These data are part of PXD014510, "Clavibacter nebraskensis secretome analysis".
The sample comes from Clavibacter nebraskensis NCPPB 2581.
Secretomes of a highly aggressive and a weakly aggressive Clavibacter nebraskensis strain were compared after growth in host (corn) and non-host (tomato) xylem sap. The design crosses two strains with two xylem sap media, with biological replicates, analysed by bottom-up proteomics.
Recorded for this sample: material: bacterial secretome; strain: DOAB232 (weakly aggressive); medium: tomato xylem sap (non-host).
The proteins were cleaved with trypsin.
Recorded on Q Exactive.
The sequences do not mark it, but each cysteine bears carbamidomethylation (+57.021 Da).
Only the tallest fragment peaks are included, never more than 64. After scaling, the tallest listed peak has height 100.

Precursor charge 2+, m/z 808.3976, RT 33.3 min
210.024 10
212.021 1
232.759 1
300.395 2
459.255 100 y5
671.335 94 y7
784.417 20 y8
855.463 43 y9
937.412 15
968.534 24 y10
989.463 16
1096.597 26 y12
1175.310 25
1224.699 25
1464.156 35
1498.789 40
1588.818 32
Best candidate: SSGSGGSGAIAIPDPGSAK
Assignment confidence: 90%
Not ruled out: none found
Elemental formula: C66H110N20O27; Monoisotopic mass: 1614.7849 Da; Precursor error: -2.6 ppm; Share of listed intensity explained: 60%; Precursor neutral mass: 1614.781 Da; Residues the ladder does not order: S1-S7, G8-A9, P13-D14, P15-K19